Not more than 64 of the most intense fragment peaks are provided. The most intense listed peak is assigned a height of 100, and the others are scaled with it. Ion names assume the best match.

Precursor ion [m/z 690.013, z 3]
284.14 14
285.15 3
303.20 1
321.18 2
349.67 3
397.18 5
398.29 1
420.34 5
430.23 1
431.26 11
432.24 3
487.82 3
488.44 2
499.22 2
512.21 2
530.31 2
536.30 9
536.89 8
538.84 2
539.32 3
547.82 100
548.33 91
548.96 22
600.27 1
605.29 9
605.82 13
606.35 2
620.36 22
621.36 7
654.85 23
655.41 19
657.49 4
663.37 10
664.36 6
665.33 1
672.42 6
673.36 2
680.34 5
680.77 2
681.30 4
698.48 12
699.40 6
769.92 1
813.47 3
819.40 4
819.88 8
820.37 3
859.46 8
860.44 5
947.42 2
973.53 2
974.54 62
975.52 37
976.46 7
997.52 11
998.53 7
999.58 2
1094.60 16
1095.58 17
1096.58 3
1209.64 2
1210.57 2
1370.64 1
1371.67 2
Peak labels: 303.20 [y2 +QR] | 431.26 [y3 +Q] | 530.31 [y4 +V] | 698.48 [y6 +PA] | 349.67 [y6^2+] | 813.47 [y7 +D] | 997.52 [y9 +PS] | 499.22 [y9^2+] | 1094.60 [y10 +P] | 547.82 [y10^2+] | 1209.64 [y11 +D] | 605.29 [y11^2+] | 420.34 [b1 +[TMTpro]-D] | 620.36 [b3 +EA] | 859.46 [b6 +APA] | 974.54 [b7 +D] | 536.30 [b8^2+ +P] | 1370.64 [b11 +PSD] | 819.40 [b14^2+ +PAV] | 538.84 [y10-H2O^2+] | 663.37 [a4] | 432.24 [y3 M+1] | 621.36 [b3 M+1] | 699.40 [y6 M+1] | 860.44 [b6 M+1] | 975.52 [b7 M+1] | 998.53 [y9 M+1] | 1210.57 [y11 M+1]
Suggested sequence: [TMTpro]-DEAAPADPPSDPAVQQR
Posterior probability: 99%
Modifications: a TMTpro tag on the N-terminus
Calculated monoisotopic mass: 2067.0194 Da
Share of listed intensity explained: 55%
Protein match: Sec-independent protein translocase protein TatA (tatA, A0A291Q4M5)
Residues the ladder does not order: E2-A3, A4-A6, P9-S10, P12-A13, Q16-R17

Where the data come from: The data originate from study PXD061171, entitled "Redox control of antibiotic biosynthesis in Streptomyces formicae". organism=Streptomyces formicae. Proteins were cut into peptides with trypsin. Acquired on Orbitrap Eclipse with CID. MS2 resolution: low (0.5 m/z tolerance).